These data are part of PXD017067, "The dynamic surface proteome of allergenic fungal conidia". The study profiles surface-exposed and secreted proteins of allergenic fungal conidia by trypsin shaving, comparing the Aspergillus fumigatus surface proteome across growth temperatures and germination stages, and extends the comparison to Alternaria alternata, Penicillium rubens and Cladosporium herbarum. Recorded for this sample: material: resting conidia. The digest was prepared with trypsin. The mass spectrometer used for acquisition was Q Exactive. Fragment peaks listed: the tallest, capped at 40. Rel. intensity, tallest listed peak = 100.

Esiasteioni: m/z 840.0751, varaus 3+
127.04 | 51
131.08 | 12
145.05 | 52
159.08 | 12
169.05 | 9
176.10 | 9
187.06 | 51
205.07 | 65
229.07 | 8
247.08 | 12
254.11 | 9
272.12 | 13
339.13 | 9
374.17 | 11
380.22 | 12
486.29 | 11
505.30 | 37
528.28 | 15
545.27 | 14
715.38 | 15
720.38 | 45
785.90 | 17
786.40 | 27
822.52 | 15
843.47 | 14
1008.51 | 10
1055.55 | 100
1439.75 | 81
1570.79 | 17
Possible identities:
1. TGQSEGSTTVMPSSIPDKAVGPSER (probable, 90%)
Formula: C103H172N30O41S
Calculated monoisotopic mass: 2517.2017 Da
Share of listed intensity explained: 55%
Stretches of unproven order: T1-G2, Q3-S4, G6-V10, P12-I15, P16-D17, A19-V20, G21-R25
Peaks accounted for:
127.04 | 51 [unassigned]
131.08 | 12 [a2]
145.05 | 52 [unassigned]
159.08 | 12 [b2]
169.05 | 9 [unassigned]
176.10 | 9 [unassigned]
187.06 | 51 [unassigned]
205.07 | 65 [unassigned]
229.07 | 8 [unassigned]
247.08 | 12 [unassigned]
254.11 | 9 [internal PSS-18]
272.12 | 13 [internal PSS]
339.13 | 9 [unassigned]
374.17 | 11 [b4]
380.22 | 12 [unassigned]
486.29 | 11 [unassigned]
505.30 | 37 [unassigned]
528.28 | 15 [y10(2+)]
545.27 | 14 [y5]
715.38 | 15 [y7]
720.38 | 45 [y14(2+)]
785.90 | 17 [y15(2+)]
786.40 | 27 [y15(2+) 13C]
822.52 | 15 [unassigned]
843.47 | 14 [y8]
1008.51 | 10 [y20(2+)]
1055.55 | 100 [y10]
1439.75 | 81 [y14]
1570.79 | 17 [y15]